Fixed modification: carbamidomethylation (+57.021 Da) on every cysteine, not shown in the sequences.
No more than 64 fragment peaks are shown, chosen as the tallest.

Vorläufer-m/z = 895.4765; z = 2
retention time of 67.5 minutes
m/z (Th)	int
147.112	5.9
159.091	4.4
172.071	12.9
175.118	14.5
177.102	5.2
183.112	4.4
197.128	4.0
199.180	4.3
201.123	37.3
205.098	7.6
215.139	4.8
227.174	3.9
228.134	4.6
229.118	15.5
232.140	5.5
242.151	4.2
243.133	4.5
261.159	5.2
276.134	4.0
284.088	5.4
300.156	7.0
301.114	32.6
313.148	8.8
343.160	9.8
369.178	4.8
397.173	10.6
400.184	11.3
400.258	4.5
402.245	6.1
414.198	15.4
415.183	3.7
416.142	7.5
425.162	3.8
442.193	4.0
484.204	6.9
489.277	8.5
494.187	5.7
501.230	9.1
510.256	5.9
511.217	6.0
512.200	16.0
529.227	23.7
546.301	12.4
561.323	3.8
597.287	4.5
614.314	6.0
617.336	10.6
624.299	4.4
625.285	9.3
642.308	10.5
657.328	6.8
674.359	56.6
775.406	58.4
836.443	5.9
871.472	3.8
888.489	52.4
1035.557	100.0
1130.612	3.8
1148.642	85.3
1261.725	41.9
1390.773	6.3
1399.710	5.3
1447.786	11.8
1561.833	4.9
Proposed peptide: DINGEIIFLTGAGSGLGR
Reliability: 0.99
Modifications: none | Elemental formula: C78H128N22O26 | Mass error: +0.8 ppm | Explained intensity: 85% | Bond coverage: 15 of 17 | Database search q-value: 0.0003 | Measured neutral mass: 1788.938 Da
Peak labels: internal NG = 172.07, y1 = 175.12, internal LT-H2O = 197.13, internal II-CO = 199.18, a2 = 201.12, internal LT = 215.14, internal II = 227.17, internal IN = 228.13, b2 = 229.12, y2 = 232.14, internal EI = 243.13, internal IF = 261.16, internal GEI = 300.16, internal NGE = 301.11, b3 = 343.16, b4 = 400.18, y4 = 402.25, internal INGE = 414.20, y5 = 489.28, a5 = 501.23, b5-H2O = 511.22, b5-NH3 = 512.20, b5 = 529.23, y6 = 546.30, a6 = 614.31, y7 = 617.34, b6-H2O = 624.30, b6-NH3 = 625.29, b6 = 642.31, y8-NH3 = 657.33, y8 = 674.36, y9 = 775.41, y10 = 888.49, y11 = 1035.56, y12 = 1148.64, y13 = 1261.73, y14 = 1390.77, y15 = 1447.79, y16 = 1561.83

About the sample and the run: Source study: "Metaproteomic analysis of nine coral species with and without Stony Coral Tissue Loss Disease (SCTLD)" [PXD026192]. Sample details: organism: Dichocoenia stokesii; material: coral nubbin (tissue with skeleton). For digestion, trypsin was used. Instrument | Orbitrap Fusion Lumos.